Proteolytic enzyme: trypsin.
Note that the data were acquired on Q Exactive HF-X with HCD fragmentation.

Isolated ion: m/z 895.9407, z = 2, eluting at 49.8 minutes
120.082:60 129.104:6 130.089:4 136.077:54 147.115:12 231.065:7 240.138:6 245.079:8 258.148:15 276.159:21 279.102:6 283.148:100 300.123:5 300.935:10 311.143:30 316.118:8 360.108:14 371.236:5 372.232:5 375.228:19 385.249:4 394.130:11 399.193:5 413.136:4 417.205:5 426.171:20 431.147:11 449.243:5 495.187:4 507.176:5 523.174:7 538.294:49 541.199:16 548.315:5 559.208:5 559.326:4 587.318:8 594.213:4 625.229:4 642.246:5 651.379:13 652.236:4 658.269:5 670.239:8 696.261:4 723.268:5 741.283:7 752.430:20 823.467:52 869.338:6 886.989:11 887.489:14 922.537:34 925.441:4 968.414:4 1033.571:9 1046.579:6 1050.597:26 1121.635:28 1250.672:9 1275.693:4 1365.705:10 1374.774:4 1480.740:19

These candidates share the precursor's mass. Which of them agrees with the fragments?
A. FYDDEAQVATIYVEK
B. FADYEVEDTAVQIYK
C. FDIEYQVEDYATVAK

A

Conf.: 0.99
What each peak is: 120.082 -> imm(F), 129.104 -> y1-H2O, 130.089 -> y1-NH3, 136.077 -> imm(Y), 147.115 -> y1, 231.065 -> int DD, 245.079 -> int DE, 258.148 -> y2-H2O, 276.159 -> y2, 279.102 -> int YD, 283.148 -> a2, 311.143 -> b2, 316.118 -> int DEA, 360.108 -> int DDE, 375.228 -> y3, 385.249 -> int VATI, 394.130 -> int YDD, 426.171 -> b3, 431.147 -> int DDEA, 449.243 -> int ATIY, 523.174 -> int YDDE, 538.294 -> y4, 541.199 -> b4, 642.246 -> a5, 651.379 -> y5, 652.236 -> b5-H2O, 670.239 -> b5, 723.268 -> b6-H2O, 741.283 -> b6, 752.430 -> y6, 823.467 -> y7, 869.338 -> b7, 922.537 -> y8, 968.414 -> b8, 1033.571 -> y9-NH3, 1050.597 -> y9, 1121.635 -> y10, 1250.672 -> y11, 1365.705 -> y12, 1480.740 -> y13